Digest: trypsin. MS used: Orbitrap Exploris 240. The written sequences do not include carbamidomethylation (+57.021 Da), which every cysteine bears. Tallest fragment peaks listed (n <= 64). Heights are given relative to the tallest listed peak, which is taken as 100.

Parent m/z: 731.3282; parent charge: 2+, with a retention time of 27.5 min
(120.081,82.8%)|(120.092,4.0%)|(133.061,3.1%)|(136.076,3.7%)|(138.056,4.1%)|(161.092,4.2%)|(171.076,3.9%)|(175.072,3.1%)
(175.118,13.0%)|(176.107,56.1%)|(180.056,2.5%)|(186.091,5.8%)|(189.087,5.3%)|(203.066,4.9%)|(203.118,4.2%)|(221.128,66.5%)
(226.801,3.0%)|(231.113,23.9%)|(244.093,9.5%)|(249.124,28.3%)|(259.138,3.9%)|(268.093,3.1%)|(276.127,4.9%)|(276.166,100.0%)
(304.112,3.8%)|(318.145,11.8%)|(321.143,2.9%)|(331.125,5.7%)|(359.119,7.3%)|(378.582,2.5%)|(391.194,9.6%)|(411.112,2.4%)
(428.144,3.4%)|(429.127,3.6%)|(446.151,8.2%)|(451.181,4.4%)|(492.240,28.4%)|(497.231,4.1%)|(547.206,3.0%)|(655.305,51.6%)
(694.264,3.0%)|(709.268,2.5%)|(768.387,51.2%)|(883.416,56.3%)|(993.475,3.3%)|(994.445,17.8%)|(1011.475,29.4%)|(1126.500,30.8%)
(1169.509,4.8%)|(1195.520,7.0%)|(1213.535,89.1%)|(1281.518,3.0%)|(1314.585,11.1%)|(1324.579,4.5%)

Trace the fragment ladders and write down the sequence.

A neutral mass of 1460.642 Da follows from the precursor at m/z 731.3282 with charge 2+.

With water plus a proton (19.018) as the starting point, the y ladder from the C-terminus reads:
y1 175.118: +156.100 = R
y2 276.166: +101.048 = T
y3 391.194: +115.028 = D
y4 492.240: +101.046 = T
y5 655.305: +163.065 = Y
y6 768.387: +113.082 = L/I
y7 883.416: +115.029 = D
y8 1011.475: +128.059 = Q
y9 1126.500: +115.025 = D
y10 1213.535: +87.035 = S
y11 1314.585: +101.050 = T
Between the last y ion and the whole peptide (MH+): 147.06 = F

The b ladder begins at 1.007 (a proton) and is read from the N-terminus:
b2 249.124: +248.117 = a gap consistent with F + T
b4 451.181: +202.057 = a gap consistent with D + S
b6 694.264: +243.083 = a gap consistent with D + Q, or E + N, or G + W

Sequence matched: FTSDQDLYTDTR (theoretical mass 1460.642 Da). Telling L from I takes more than these masses.

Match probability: 0.99
Labelled peaks:
mz,ion
120.081,Imm-F
136.076,Imm-Y
161.092,int(TS-CO)
171.076,int(TS-H2O)
175.072,int(SD-CO)
175.118,y1+
189.087,int(TS)
203.066,int(SD)
221.128,a2+
231.113,b2-H2O+
244.093,int(DQ)
249.124,b2+
259.138,y2-NH3+
276.166,y2+
304.112,int(TSD)
318.145,b3-H2O+
331.125,int(SDQ)
359.119,int(DQD)
391.194,y3+
446.151,int(SDQD)
451.181,b4+
492.240,y4+
497.231,y8-H2O++
655.305,y5+
694.264,b6+
768.387,y6+
883.416,y7+
993.475,y8-H2O+
994.445,y8-NH3+
1011.475,y8+
1126.500,y9+
1195.520,y10-H2O+
1213.535,y10+
1314.585,y11+